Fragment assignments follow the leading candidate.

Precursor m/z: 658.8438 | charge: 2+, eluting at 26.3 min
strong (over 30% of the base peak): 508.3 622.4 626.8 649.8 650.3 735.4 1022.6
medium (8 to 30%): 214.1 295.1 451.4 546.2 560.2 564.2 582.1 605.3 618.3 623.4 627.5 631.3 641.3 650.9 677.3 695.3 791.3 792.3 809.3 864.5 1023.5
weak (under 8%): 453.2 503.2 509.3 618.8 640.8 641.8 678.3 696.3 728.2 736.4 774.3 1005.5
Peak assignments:
y1	451.4
y2	508.3
y3	622.4
y4	735.4
y5	864.5
y7	1022.6
b2	295.1
b4	453.2
b5	582.1
b6	695.3
b7	809.3
y3-NH3	605.3
y7-NH3	1005.5
b5-H2O	564.2
b6-H2O	677.3
b7-H2O	791.3
b7-NH3	792.3
p-H2O^2	650.3
y2+i	509.3
y3+i	623.4
b6-H2O+i	678.3
b6+i	696.3
y4+i	736.4
y7+i	1023.5
Candidate: FM(ox)GTELNGK(tmtpro) - secure
Calculated mass: 1315.6767 Da | Precursor error: -2.8 ppm | Bonds covered: 6 of 8 | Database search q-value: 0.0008 | From protein: D-3-phosphoglycerate dehydrogenase (PHGDH, O43175) | Neutral mass: 1315.673 Da

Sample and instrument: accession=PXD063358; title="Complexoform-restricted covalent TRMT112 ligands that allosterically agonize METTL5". The sample is from Homo sapiens. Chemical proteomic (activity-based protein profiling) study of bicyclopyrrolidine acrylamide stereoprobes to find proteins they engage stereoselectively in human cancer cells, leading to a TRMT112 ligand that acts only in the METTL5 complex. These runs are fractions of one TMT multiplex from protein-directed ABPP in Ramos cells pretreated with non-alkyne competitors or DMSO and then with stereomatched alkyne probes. Ramos cells treated with competitors (50 µM, 3 h) then alkyne probes (10 µM, 1 h); lysate click-conjugated to biotin-azide, streptavidin-enriched, on-bead trypsin digest, TMT labelled, fractionated; C18 nanoLC, Orbitrap MS3-based TMT quantification. Sample conditions: strain: Ramos; material: cells; extract: streptavidin enrichment of probe-labelled proteins (protein-directed ABPP); method: TMT multiplex, MS3, Orbitrap; multiplexed conditions: DMSO or competitors FWG-1A, FWG-1B, FWG-2A, FWG-2B (50 µM, 3 h) followed by alkyne probes FWG-3A, FWG-3B, FWG-4A, FWG-4B (10 µM, 1 h); fraction: 05. Peptides were produced with trypsin as the protease. These are CID spectra. Expect fragment mass errors of up to 0.5 m/z.